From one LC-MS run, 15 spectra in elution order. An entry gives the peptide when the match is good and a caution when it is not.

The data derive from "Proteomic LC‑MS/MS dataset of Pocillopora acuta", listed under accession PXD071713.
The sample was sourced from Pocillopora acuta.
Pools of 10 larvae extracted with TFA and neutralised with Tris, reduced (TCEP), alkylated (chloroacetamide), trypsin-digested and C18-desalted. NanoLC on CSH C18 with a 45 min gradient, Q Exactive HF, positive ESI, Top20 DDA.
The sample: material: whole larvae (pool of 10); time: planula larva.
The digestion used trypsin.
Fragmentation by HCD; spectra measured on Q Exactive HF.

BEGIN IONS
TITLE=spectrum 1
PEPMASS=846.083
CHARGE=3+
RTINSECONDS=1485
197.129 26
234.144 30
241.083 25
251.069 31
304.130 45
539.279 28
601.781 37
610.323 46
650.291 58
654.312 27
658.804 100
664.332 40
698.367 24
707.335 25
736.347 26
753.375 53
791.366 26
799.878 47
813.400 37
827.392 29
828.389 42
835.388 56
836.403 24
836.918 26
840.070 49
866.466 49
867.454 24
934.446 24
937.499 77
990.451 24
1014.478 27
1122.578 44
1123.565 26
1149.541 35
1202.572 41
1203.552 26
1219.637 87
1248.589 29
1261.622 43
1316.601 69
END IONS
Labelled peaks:
y2	234.144
y5	539.279
y6	654.312
y7	753.375
y8	866.466
y9	937.499
y11	1122.578
y12	1219.637
y12++	610.323
b5	698.367
b10	1202.572
b10++	601.781
b11	1316.601
b11++	658.804
b12++	707.335
b14++	799.878
b15++	835.388
y7-NH3	736.347
b11-NH3++	650.291
b14-NH3++	791.366
b18-NH3++	990.451
precursor-NH3+++	840.070
Peptide: HRKFESESSNNPGQAIVDYAASK isolated at M+1
Chance of being right: 90%

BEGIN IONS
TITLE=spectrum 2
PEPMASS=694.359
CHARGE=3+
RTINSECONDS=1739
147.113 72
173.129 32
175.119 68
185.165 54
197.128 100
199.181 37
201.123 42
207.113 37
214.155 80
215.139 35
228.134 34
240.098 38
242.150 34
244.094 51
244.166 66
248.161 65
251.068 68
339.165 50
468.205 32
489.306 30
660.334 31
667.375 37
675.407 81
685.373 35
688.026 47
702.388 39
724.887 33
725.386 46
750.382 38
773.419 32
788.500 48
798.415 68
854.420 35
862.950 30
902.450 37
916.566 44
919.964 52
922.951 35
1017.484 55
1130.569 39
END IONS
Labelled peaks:
y1	147.113
y2	248.161
y4	489.306
y6	675.407
y7	788.500
y8	916.566
y12++	667.375
y13++	724.887
y14++	798.415
y15++	862.950
y16++	919.964
b2	242.150
y15-NH3++	854.420
b3-NH3	339.165
b4-NH3	468.205
a2	214.155
precursor-H2O+++	688.026
int. LS-CO	173.129
int. IT-H2O	197.128
int. LS	201.123
int. IT	215.139
int. LN	228.134
int. NE	244.094
y13++ isotope	725.386
Peptide: QLNEFDDSSKQLSVQITK isolated at M+1
Chance of being right: 99%

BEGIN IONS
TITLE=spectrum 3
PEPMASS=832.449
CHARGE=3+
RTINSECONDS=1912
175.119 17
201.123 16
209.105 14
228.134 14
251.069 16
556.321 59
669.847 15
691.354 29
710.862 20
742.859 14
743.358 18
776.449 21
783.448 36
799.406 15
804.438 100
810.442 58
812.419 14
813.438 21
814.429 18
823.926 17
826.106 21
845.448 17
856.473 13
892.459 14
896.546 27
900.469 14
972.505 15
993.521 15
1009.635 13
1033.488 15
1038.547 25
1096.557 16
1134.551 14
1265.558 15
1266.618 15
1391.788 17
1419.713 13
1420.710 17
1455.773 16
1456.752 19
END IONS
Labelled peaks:
y5	556.321
y7	783.448
y13	1455.773
y15++	845.448
b6	691.354
b7	804.438
b9	1038.547
b13++	742.859
b14++	799.406
b13-CH4SO	1420.710
precursor-CH4SO+++	810.442
precursor-NH3+++	826.106
int. LN	228.134
b13++ isotope	743.358
Peptide: SRNVAYLPHGQNM[+15.9949]LLNLPVGRQ isolated at M+2
Chance of being right: 90%

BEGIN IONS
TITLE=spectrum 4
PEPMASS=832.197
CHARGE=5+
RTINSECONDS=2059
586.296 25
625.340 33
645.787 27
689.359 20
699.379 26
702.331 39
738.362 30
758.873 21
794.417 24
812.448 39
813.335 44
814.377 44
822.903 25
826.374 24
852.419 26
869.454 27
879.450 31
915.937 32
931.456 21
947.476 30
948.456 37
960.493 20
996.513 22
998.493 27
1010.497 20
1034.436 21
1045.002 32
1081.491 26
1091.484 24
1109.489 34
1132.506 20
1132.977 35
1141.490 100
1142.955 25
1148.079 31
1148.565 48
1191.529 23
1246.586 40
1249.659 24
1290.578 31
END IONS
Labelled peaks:
y6	689.359
y7	852.419
y11	1290.578
y11++	645.787
y12++	702.331
y13++	758.873
y14++	822.903
y16++	915.937
b17++	948.456
Peptide: HQAFEAELNANQSRLDAVDNTGEQLIGDEHYASDQIR isolated at M+2
Chance of being right: 50%
Next best: HQAFEAELNANQSRLDAVDN[+0.9840]TGEQLIGDEHYASDQIR isolated at M+1 [10%]

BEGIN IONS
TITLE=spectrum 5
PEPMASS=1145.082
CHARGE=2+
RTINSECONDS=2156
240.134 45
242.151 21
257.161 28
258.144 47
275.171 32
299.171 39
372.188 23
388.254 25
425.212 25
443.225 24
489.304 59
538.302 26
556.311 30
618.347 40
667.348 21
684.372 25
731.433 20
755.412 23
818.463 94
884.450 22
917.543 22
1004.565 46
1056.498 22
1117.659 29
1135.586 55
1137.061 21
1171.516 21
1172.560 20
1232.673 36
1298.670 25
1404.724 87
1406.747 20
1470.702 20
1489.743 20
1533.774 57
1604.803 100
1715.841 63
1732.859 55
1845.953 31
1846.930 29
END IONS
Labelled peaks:
y2	275.171
y3	388.254
y4	489.304
y5	618.347
y6	731.433
y7	818.463
y8	917.543
y9	1004.565
y10	1117.659
y11	1232.673
y13	1404.724
y14	1533.774
y15	1604.803
y16	1732.859
y17	1845.953
b2	258.144
b3	372.188
b4	443.225
b5	556.311
b6	684.372
b7	755.412
b8	884.450
b10	1056.498
b11	1171.516
b14	1470.702
y2-H2O	257.161
y16-NH3	1715.841
b2-H2O	240.134
b4-H2O	425.212
b5-H2O	538.302
b6-NH3	667.348
precursor-H2O++	1135.586
int. LQ	242.151
int. NAL	299.171
Peptide: EKNALQAEGDDLSVSLETLQK isolated at M+1
Chance of being right: 99%

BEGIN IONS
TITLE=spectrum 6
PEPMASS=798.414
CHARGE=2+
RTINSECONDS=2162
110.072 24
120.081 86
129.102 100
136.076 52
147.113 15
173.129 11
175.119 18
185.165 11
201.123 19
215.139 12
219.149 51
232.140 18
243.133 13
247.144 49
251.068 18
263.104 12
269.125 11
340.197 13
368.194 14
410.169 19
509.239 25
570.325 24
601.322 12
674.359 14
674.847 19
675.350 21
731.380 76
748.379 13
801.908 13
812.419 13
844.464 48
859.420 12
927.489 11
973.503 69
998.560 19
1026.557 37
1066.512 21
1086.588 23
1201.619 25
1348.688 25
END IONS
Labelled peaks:
y1	175.119
y2	232.140
y6	674.359
y7	731.380
y8	844.464
y9	973.503
y10	1086.588
y11	1201.619
y12	1348.688
y12++	674.847
y13++	748.379
b2	247.144
b4	509.239
a2	219.149
int. IE-CO	215.139
int. IE	243.133
int. FD	263.104
int. FFD	410.169
immonium F	120.081
y12++ isotope	675.350
Peptide: VFFDIEIGGQKEGR isolated at M+1
Chance of being right: 99%

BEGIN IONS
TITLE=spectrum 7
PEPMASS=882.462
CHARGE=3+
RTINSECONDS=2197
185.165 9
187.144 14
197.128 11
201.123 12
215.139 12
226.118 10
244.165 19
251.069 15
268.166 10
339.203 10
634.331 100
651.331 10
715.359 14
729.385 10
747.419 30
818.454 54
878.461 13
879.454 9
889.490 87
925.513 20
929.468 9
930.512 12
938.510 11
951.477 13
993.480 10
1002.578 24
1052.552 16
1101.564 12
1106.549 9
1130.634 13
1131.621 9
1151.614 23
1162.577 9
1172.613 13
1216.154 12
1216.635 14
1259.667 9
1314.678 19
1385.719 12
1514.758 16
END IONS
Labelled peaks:
y5	634.331
y6	747.419
y7	818.454
y8	889.490
y9	1002.578
y10	1130.634
y11	1259.667
y22++	1216.154
b11	1052.552
b12	1151.614
b13	1314.678
b14	1385.719
b15	1514.758
b17++	878.461
int. PV	197.128
int. PQ	226.118
int. APV	268.166
int. IPQ	339.203
Peptide: AAAPVAATRQDVYAEQLAAIPQFSR isolated at M+1
Chance of being right: 85%

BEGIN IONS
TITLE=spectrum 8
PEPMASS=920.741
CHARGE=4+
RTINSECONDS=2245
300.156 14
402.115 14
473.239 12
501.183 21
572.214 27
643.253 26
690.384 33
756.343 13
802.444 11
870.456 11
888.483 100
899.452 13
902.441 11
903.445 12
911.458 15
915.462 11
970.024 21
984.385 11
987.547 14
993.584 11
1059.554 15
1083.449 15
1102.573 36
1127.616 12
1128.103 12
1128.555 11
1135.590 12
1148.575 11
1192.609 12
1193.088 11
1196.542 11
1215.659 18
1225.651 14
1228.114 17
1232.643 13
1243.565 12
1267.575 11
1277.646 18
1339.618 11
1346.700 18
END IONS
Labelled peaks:
y6	690.384
y8	888.483
y9	987.547
y10	1102.573
y11	1215.659
b3	300.156
b23++	1232.643
b25++	1346.700
int. PFEV	473.239
Peptide: IEGVQTGQNDRPVQKVEITQSGVIDVPTPFEVAK isolated at M+1
Chance of being right: 60%

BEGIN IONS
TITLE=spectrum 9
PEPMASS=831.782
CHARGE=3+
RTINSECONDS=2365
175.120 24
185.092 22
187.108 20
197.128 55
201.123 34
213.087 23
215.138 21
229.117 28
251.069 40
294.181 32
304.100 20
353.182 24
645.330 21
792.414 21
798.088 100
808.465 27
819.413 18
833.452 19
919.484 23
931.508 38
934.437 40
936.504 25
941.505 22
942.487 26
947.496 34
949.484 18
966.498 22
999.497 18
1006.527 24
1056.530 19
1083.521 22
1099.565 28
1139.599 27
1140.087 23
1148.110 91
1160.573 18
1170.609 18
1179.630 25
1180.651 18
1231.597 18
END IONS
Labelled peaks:
y7	808.465
y8	936.504
y10	1179.630
y17++	1006.527
y20++	1148.110
y21+++	798.088
b2	197.128
b3	294.181
b20++	1099.565
y8-NH3	919.484
y20-NH3++	1139.599
Peptide: VPPSVNQFTQTLDKQTATQLFK isolated at M+2
Chance of being right: 90%

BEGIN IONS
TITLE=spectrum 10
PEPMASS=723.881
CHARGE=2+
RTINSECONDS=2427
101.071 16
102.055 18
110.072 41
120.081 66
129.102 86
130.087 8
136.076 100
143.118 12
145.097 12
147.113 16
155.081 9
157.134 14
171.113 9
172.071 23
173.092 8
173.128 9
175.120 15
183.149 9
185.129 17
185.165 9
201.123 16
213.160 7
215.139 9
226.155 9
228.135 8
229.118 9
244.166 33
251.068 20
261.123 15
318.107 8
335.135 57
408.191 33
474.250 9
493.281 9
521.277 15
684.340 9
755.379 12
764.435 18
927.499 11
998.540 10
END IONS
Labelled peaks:
y1	147.113
y2	244.166
y6	764.435
y7	927.499
y8	998.540
b2	172.071
b3	335.135
y1-H2O	129.102
y1-NH3	130.087
y2-H2O	226.155
b3-NH3	318.107
int. LA-CO	157.134
int. LA	185.129
int. YP	261.123
int. PYF	408.191
int. PYFI	521.277
immonium F	120.081
immonium Y	136.076
Peptide: NGYLAYPYFIPK isolated at M+1
Chance of being right: 99%

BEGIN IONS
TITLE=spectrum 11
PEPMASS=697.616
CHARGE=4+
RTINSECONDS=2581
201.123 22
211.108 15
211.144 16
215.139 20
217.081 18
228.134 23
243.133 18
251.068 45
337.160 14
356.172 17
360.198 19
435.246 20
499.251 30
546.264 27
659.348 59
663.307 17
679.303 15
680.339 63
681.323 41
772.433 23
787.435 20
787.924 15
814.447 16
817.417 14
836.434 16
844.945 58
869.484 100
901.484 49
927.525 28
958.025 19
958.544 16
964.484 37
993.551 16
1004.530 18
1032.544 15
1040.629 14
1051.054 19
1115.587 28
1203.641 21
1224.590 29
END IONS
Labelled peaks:
y9	1004.530
y11	1203.641
y14++	787.435
y15++	844.945
y16++	901.484
y17++	958.025
y18++	993.551
y19++	1051.054
y20++	1115.587
b2	228.134
y7-NH3	772.433
y15-NH3++	836.434
b2-NH3	211.108
Peptide: LNSELEDALIDLEKAQTNASNLEKK isolated at M+1
Chance of being right: 90%

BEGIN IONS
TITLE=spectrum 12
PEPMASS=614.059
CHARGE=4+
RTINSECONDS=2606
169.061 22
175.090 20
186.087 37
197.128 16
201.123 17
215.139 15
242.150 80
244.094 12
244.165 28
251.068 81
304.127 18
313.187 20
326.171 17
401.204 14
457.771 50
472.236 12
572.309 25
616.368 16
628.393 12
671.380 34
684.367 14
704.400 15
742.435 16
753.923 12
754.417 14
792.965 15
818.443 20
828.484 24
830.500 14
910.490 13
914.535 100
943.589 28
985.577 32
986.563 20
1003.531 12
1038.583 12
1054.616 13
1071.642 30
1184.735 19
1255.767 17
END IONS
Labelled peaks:
y8	910.490
y9	1038.583
y13++	753.923
y14++	818.443
y17++	1003.531
a2	175.090
y13++ isotope	754.417
Peptide: AMN[+0.9840]EEQLEALFHKYGEIITSK isolated at M+1
Chance of being right: 50%
Next best: AMNEEQLEALFHKYGEIITSK isolated at M+2 [35%]

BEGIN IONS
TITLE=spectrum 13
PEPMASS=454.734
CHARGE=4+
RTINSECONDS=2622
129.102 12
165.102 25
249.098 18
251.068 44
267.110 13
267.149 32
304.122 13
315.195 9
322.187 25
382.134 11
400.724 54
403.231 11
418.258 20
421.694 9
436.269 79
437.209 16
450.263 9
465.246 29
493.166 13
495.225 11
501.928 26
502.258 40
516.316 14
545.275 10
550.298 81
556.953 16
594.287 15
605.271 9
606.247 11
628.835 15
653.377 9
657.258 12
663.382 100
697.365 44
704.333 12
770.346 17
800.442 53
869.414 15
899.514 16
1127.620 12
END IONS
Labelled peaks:
y2	322.187
y4	550.298
y5	663.382
y6	800.442
y6++	400.724
y7	899.514
y7++	450.263
y9	1127.620
y10++	628.835
y11++	697.365
y11+++	465.246
y13+++	556.953
a2	267.149
int. HE-H2O	249.098
int. HE	267.110
int. HED	382.134
Peptide: FFQHEDIVHLLDRF
Chance of being right: 99%

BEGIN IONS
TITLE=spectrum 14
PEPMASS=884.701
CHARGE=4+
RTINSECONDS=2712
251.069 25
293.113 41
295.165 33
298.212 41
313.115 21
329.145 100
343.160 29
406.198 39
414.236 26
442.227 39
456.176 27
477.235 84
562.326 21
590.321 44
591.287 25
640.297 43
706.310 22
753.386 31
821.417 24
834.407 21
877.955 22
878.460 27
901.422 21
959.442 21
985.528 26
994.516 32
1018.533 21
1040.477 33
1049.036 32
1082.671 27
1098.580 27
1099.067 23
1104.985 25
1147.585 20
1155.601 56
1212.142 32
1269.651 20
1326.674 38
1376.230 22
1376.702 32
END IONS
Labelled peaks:
y6	591.287
y7	706.310
y8	834.407
y10	1018.533
y16++	821.417
y17++	877.955
y20++	1049.036
y21++	1098.580
y22++	1155.601
y23++	1212.142
y24++	1269.651
y26++	1376.702
y28+++	994.516
b3	329.145
b4	442.227
a4	414.236
int. NDI	343.160
y17++ isotope	878.460
Peptide: VNDIITQVN[+0.9840]DINVENVLHSTAVQALKDSGNSAR
Chance of being right: 45%
Next best: VNDIITQVNDINVENVLHSTAVQALKDSGNSAR isolated at M+1 [25%]; VNDIITQ[+0.9840]VNDINVENVLHSTAVQALKDSGNSAR [20%]

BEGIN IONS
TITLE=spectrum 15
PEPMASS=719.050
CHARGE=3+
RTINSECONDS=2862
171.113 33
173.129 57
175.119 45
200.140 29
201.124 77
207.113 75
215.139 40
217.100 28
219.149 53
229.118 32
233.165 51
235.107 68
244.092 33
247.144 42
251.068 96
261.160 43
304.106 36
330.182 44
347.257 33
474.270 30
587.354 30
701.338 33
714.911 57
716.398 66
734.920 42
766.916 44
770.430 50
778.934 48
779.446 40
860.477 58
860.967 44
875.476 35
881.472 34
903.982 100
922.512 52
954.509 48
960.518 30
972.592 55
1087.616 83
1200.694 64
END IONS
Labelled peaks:
y5	474.270
y6	587.354
y10	972.592
y11	1087.616
y12	1200.694
y14++	714.911
y15++	778.934
y16++	860.477
y17++	903.982
y18++	960.518
b2	235.107
y2-H2O	200.140
y2-NH3	201.124
y15-NH3++	770.430
b2-H2O	217.100
b3-H2O	330.182
a2	207.113
int. GL	171.113
int. DL	229.118
int. QD	244.092
Peptide: FSLSYQDLLDSGLKLAGQAK isolated at M+1
Chance of being right: 99%